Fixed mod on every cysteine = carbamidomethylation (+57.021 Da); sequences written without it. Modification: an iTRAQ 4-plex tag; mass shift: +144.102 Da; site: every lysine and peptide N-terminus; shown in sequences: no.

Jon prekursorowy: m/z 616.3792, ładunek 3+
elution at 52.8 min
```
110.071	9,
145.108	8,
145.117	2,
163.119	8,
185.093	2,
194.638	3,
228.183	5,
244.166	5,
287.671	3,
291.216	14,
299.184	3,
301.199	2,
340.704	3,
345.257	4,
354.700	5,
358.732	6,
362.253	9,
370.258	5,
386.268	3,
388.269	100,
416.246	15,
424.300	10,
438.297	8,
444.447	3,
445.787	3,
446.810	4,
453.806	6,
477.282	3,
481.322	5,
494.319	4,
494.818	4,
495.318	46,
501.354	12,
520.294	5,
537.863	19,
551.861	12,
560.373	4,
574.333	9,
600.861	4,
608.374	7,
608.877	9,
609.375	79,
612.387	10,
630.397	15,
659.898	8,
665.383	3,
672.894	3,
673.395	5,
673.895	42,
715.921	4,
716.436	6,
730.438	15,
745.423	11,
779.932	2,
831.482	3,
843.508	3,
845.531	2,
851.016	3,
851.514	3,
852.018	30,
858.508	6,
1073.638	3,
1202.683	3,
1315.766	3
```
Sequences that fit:
1. KKWNLDELPK [0.99]
Mods: only the fixed ones | Mass error: -0.3 ppm | Backbone bonds with an ion: 9 of 9 | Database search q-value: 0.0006 | Protein match: Probable ATP-dependent RNA helicase DDX5 (DDX5, P17844)
Peak labels:
194.638: y2^2
291.216: y1
345.257: b2^2
370.258: y2-H2O
388.269: y2
438.297: b3^2
495.318: b4^2
501.354: y3
551.861: b5^2
600.861: b6-NH3^2
609.375: b6^2
612.387: y4-H2O
630.397: y4
665.383: b7-NH3^2
673.895: b7^2
715.921: y9^2
730.438: b8^2
745.423: y5
858.508: y6

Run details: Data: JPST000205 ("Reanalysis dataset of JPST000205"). The sample was taken from Homo sapiens. Sample conditions: strain: HCT116; material: cells; health: colorectal cancer; itraq mix: metastatic clone (116, 117) vs non-metastatic parent clone (114, 115). Digestion: trypsin. MS instrument: LTQ Orbitrap Velos.